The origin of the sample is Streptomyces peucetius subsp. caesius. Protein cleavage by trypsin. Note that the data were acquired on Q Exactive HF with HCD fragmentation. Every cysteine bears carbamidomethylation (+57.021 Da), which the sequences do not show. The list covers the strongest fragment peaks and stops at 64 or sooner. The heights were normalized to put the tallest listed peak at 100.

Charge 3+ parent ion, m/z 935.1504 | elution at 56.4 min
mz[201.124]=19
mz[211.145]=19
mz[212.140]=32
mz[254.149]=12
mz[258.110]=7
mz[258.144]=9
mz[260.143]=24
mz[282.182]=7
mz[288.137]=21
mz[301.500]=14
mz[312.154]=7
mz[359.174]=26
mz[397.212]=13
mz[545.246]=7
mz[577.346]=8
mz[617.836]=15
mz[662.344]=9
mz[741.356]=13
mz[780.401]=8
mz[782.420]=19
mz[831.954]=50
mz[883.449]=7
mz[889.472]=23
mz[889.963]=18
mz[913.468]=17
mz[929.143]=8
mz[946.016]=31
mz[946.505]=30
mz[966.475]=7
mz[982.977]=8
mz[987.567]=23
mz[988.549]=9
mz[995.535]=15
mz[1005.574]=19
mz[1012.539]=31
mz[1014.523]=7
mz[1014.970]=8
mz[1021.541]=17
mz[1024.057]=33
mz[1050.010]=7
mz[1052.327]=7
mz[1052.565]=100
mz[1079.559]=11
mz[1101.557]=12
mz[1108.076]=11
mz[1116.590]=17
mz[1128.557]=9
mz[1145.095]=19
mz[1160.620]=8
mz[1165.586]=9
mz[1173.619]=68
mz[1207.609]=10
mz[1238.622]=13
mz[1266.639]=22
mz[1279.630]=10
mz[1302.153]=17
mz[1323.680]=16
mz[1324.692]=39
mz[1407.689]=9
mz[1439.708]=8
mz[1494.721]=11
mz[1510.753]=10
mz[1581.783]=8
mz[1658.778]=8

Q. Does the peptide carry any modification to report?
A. No, nothing to report.

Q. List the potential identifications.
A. VTAGEGGQGGVLDVSLEGRPYPLQFTR (99%)

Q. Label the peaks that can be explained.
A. 201.124 (b2), 211.145 (internal PL), 254.149 (b3-18), 258.110 (internal AGE), 617.836 (y10^2), 782.420 (y13^2), 831.954 (y14^2), 883.449 (b19-17^2), 889.472 (y15^2), 929.143 (precursor-18^3), 946.016 (y16^2), 995.535 (y17^2), 1021.541 (y8), 1024.057 (y18^2), 1052.565 (y19^2), 1108.076 (y20-17^2), 1116.590 (y20^2), 1145.095 (y21^2), 1160.620 (y9-17), 1173.619 (y22^2), 1266.639 (y24^2), 1302.153 (y25^2)

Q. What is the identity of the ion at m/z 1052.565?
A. That peak, m/z 1052.565, is y19^2: the last 19 residues (GGVLDVSLEGRPYPLQFTR), charge 2+.

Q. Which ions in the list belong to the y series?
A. y8, y10, y13, y14, y15, y16, y17, y18, y19, y20, y21, y22, y24 and y25.

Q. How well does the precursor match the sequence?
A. Theory gives m/z 935.1506; the error is then -0.2 ppm.

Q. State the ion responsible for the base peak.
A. The annotation at m/z 1052.565 is y19^2, which stands for the last 19 residues (GGVLDVSLEGRPYPLQFTR), charge 2+.